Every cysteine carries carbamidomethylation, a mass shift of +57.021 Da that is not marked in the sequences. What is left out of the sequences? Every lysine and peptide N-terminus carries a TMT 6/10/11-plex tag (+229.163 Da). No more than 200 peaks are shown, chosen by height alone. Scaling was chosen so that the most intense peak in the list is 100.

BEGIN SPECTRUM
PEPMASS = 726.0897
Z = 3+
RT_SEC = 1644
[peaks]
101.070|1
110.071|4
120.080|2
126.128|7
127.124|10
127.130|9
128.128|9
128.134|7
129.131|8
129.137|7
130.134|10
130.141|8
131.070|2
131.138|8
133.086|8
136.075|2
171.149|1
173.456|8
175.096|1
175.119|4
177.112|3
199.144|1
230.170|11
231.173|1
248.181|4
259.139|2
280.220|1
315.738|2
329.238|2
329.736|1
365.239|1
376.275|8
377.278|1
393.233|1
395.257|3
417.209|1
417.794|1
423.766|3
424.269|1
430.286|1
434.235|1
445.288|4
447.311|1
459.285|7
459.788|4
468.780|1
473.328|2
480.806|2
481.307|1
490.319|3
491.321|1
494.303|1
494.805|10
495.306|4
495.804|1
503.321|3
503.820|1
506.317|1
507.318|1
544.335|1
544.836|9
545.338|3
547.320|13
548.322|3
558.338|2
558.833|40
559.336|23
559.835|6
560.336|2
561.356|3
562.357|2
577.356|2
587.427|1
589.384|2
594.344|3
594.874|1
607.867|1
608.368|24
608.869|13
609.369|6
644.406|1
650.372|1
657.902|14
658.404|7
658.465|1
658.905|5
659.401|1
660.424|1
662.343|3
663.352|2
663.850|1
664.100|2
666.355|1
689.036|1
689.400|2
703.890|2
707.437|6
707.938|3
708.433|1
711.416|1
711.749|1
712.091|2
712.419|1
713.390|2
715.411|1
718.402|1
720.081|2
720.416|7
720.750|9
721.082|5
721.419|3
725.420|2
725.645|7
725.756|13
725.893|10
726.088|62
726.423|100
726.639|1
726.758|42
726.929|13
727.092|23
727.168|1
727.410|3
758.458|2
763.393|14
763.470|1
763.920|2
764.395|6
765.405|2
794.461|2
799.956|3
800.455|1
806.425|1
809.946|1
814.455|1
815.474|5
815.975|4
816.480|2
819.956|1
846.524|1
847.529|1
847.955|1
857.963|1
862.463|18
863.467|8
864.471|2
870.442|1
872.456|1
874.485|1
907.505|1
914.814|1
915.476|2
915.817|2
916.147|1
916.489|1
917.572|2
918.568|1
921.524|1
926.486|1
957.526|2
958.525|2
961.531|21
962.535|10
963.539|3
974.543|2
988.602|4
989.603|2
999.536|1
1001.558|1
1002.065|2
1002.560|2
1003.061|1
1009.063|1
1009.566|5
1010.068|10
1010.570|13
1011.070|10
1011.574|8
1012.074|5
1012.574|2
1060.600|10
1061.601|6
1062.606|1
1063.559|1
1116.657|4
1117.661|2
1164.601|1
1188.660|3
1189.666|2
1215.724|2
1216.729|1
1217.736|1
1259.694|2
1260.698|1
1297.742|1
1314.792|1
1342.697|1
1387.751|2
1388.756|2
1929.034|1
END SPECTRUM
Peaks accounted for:
- y1 +R, 175.119
- y4 +SAT, 434.235
- y5 +L, 547.320
- y6 +D, 662.343
- y7 +T, 763.393
- y8 +V, 862.463
- y9 +V, 961.531
- y10 +V, 1060.600
- y11 +Q, 1188.660
- y12 +A, 1259.694
- y14 +GA, 1387.751
- b1 +K, 587.427
- b2 +A, 658.465
- b3++ +M, 395.257
- b4 +G, 846.524
- b4++, 423.766
- b5 +A, 917.572
- b5++, 459.285
- b6 +A, 988.602
- b6++, 494.805
- b7 +Q, 1116.657
- b7++, 558.833
- b8 +V, 1215.724
- b8++, 608.368
- b9 +V, 1314.792
- b9++, 657.902
- b10++ +V, 707.437
- b12++ +TD, 815.474
- y2-NH3, 259.139
- y4-NH3, 417.209
- precursor-H2O+++, 720.081
- precursor-NH3+++, 720.416
- precursor+++, 726.088
- int(VV-CO), 171.149
- int(VV), 199.144
- imm Q, 101.070
- intact tag, 230.170
- reporter, 126.128
- reporter, 127.124
- reporter, 127.130
- reporter, 128.128
- reporter, 128.134
- reporter, 129.131
- reporter, 129.137
- reporter, 130.134
- reporter, 130.141
- reporter, 131.138
- intact tag 13C, 231.173
- b4++ 13C, 424.269
- b5++ 13C, 459.788
- b6++ 13C, 495.306
- b6++ 13C2, 495.804
- y5 13C, 548.322
- b7++ 13C, 559.336
- b7++ 13C2, 559.835
- b7++ 13C3, 560.336
- b8++ 13C, 608.869
- b8++ 13C2, 609.369
- b9++ 13C, 658.404
- b9++ 13C2, 658.905
- b9++ 13C3, 659.401
- y6 13C, 663.352
- b10++ 13C, 707.938
- b10++ 13C2, 708.433
- precursor-NH3+++ 13C, 720.750
- precursor-NH3+++ 13C2, 721.082
- precursor-NH3+++ 13C3, 721.419
- precursor+++ 13C, 726.423
- precursor+++ 13C2, 726.758
- precursor+++ 13C3, 727.092
- y7 13C, 764.395
- y7 13C2, 765.405
- b12++ 13C, 815.975
- b12++ 13C2, 816.480
- b4 13C, 847.529
- y8 13C, 863.467
- y8 13C2, 864.471
- b5 13C, 918.568
- y9 13C, 962.535
- y9 13C2, 963.539
- b6 13C, 989.603
- y10 13C, 1061.601
- y10 13C2, 1062.606
- b7 13C, 1117.661
- y11 13C, 1189.666
- b8 13C, 1216.729
- b8 13C2, 1217.736
- y12 13C, 1260.698
- y14 13C, 1388.756
Proposed sequence: KAMGAAQVVVTDLSATR
ID confidence: confident
Modifications: only the fixed ones
Molecular formula: C88[13C]8H168N24[15N]2O28S
Monoisotopic mass: 2175.2451 Da
Precursor mass error: +1.0 ppm
Taxon: Homo sapiens
Neutral mass: 2175.247 Da
Stretches of unproven order: S14-T16

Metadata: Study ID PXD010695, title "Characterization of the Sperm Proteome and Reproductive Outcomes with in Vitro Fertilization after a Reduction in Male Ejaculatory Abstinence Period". Species sampled: Homo sapiens. Sample conditions: material: sperm from semen; clinical group: normal. The digest was prepared with trypsin. Setup: Orbitrap Fusion, HCD.